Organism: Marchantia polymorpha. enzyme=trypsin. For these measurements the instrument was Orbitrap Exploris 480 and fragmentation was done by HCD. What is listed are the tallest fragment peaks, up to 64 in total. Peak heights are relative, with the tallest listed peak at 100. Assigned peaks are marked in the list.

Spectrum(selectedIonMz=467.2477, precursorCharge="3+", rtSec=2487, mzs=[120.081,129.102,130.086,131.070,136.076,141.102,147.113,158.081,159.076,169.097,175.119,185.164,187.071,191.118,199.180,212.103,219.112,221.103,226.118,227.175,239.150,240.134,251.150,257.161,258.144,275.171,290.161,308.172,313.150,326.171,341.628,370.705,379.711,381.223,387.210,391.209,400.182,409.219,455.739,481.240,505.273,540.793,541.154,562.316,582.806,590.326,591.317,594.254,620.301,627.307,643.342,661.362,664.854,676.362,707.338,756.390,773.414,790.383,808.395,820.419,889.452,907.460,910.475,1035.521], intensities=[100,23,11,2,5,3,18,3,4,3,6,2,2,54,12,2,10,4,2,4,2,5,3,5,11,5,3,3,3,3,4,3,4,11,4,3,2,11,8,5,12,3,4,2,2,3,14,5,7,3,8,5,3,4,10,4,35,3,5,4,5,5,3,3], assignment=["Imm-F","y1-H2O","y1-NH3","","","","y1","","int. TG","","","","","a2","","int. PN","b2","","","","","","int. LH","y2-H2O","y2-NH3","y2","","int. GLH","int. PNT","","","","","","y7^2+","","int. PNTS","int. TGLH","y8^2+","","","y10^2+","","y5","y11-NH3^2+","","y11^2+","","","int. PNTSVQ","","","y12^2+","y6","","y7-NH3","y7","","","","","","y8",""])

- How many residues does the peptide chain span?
  13 amino acid residues.

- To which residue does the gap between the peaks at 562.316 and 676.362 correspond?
  A residue mass of 114.043, that of asparagine (N), matches the observed gap of 114.046.

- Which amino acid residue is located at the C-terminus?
  It is lysine (K).

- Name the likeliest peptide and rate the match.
  AFTGLHPNTSVQK
Match probability: 99%

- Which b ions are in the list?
  b2.